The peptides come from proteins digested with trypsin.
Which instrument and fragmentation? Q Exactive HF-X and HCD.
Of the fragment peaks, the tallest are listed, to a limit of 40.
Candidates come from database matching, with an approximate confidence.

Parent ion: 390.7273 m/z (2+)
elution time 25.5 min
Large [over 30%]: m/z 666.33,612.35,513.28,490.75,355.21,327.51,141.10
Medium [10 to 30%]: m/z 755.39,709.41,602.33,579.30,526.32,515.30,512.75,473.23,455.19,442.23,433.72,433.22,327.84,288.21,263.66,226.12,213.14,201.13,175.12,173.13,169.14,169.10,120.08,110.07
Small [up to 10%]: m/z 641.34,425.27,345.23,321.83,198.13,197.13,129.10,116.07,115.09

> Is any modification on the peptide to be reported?
No, there is none to report.

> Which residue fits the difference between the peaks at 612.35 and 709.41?
The gap is 97.06, which matches proline (P), residue mass 97.05.

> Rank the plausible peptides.
APVGRPSP (confidence 95%)

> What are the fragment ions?
355.21	y7++
612.35	y6
513.28	y5
141.10	a2
169.10	b2
709.41	y7
116.07	y1

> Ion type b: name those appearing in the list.
b2.

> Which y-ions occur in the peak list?
y1, y5, y6 and y7.